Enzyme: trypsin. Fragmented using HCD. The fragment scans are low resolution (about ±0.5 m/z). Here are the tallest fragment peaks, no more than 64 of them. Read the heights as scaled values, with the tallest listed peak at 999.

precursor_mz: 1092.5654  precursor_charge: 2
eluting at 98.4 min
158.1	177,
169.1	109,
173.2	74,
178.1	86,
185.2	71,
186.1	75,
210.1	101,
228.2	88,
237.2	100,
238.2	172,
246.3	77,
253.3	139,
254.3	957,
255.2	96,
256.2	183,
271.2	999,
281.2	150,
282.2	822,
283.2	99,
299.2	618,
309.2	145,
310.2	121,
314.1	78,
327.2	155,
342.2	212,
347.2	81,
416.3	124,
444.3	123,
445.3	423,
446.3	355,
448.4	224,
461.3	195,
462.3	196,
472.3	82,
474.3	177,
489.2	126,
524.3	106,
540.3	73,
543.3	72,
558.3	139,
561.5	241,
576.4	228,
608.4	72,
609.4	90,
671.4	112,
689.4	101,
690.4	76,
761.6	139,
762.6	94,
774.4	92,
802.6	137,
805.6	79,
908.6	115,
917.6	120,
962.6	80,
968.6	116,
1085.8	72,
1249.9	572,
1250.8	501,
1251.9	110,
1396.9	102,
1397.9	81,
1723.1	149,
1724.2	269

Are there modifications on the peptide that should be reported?
Yes. Mods: carbamidomethylation on the N-terminus.

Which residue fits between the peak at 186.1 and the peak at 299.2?
It works out to 113.1, which fits leucine or isoleucine (L/I) (residue mass 113.1).

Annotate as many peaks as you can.
246.3: y2 | 347.2: y3 | 448.4: y4 | 561.5: y5 | 761.6: y7 | 908.6: y8 | 1249.9: y11 | 1396.9: y12 | 1723.1: y16 | 186.1: b1 | 299.2: b2 | 462.3: b3 | 228.2: y2-H2O | 543.3: y5-H2O | 281.2: b2-H2O | 282.2: b2-NH3 | 444.3: b3-H2O | 445.3: b3-NH3 | 917.6: b8-H2O | 158.1: a1 | 271.2: a2 | 689.4: a6 | 1250.8: y11 iso1 | 1397.9: y12 iso1

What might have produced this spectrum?
  [Carbamidomethyl]-QLYPASAFPEDFSILTTVK	85%

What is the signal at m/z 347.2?
Peak m/z 347.2 -> y3: the last 3 residues (TVK), charge 1+.

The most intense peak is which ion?
The peak at m/z 271.2 is a2: the first 2 residues (QL), charge 1+, minus CO.

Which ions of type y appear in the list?
y2, y3, y4, y5, y7, y8, y11, y12 and y16.